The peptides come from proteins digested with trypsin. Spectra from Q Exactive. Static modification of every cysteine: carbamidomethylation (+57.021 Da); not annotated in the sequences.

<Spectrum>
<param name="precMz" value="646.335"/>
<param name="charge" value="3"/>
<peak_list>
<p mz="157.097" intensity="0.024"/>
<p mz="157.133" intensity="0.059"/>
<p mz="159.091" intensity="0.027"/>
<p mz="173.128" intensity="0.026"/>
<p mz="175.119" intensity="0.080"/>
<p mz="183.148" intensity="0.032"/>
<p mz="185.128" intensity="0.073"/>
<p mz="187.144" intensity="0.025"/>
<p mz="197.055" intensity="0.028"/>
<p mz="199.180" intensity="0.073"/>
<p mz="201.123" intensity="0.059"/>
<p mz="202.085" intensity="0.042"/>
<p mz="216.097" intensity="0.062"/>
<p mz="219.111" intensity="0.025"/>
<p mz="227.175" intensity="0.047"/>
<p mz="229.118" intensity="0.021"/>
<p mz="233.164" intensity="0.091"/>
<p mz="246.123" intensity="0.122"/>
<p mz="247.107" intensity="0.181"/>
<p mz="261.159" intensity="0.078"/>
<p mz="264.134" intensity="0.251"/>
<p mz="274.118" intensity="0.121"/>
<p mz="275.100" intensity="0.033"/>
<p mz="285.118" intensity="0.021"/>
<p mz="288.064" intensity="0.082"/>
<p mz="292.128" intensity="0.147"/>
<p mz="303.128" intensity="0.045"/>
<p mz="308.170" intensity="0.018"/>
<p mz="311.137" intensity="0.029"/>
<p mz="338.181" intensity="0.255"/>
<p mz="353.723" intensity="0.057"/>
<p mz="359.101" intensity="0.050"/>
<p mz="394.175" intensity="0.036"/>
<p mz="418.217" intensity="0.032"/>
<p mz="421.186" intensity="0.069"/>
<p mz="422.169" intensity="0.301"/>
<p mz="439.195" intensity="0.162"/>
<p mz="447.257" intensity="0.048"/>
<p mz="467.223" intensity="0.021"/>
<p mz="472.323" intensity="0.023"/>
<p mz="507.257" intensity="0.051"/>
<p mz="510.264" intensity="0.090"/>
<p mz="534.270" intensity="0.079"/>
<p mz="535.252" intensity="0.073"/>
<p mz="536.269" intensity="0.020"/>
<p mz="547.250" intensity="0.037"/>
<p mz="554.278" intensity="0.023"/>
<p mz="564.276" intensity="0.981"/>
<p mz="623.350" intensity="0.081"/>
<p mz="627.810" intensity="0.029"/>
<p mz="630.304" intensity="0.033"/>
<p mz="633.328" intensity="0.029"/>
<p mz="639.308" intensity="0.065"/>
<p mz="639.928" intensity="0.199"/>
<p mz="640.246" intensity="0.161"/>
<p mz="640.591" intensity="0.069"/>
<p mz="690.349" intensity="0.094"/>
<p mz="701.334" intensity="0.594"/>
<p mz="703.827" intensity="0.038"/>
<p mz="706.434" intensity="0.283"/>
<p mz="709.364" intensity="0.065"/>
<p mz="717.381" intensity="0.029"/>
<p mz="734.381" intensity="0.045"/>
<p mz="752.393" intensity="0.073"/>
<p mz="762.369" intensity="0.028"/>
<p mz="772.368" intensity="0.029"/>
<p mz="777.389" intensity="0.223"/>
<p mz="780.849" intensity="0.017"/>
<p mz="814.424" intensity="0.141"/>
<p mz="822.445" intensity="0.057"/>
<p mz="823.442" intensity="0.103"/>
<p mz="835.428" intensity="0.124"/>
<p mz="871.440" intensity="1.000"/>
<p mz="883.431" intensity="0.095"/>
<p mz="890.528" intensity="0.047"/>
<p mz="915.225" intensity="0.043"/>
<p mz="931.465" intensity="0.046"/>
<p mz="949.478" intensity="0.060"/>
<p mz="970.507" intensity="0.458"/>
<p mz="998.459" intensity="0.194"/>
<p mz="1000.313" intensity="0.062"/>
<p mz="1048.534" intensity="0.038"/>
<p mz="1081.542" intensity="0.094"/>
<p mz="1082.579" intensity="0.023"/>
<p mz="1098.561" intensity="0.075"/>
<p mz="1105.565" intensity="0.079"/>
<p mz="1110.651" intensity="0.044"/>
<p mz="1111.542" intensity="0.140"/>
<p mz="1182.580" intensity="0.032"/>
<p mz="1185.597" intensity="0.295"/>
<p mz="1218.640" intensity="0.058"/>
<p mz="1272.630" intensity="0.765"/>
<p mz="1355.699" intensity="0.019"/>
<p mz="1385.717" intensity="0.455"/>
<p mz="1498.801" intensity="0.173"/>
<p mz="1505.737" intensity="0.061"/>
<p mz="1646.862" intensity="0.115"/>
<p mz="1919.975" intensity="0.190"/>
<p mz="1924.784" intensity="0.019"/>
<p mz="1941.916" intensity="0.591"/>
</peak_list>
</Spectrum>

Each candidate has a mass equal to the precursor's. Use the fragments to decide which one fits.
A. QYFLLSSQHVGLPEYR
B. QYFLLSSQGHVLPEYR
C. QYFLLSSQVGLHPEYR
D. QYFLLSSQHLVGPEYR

The peptide is QYFLLSSQVGLHPEYR (C). Tally of matched b and y ions: 15 for A, 14 for B, 17 for C and 14 for D.

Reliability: 0.99
Annotation: 175.119 [y1] | 338.181 [y2] | 467.223 [y3] | 564.276 [y4] | 701.334 [y5] | 814.424 [y6] | 871.440 [y7] | 970.507 [y8] | 1098.561 [y9] | 1185.597 [y10] | 1272.630 [y11] | 1385.717 [y12] | 1498.801 [y13] | 823.442 [y14^2] | 292.128 [b2] | 439.195 [b3] | 752.393 [b6] | 547.250 [y4-NH3] | 1081.542 [y9-NH3] | 627.810 [y11-H2O^2] | 274.118 [b2-H2O] | 275.100 [b2-NH3] | 421.186 [b3-H2O] | 422.169 [b3-NH3] | 534.270 [b4-H2O] | 535.252 [b4-NH3] | 734.381 [b6-H2O] | 949.478 [b8-H2O] | 1048.534 [b9-H2O] | 1105.565 [b10-H2O] | 1218.640 [b11-H2O] | 1355.699 [b12-H2O] | 264.134 [a2] | 157.097 [internal VG] | 173.128 [internal LS-CO] | 199.180 [internal LL-CO] | 201.123 [internal LS] | 216.097 [internal SQ] | 227.175 [internal LL] | 233.164 [internal FL-CO] | 261.159 [internal FL] | 285.118 [internal SSQ-H2O] | 303.128 [internal SSQ] | 308.170 [internal GLH] | 311.137 [internal YF]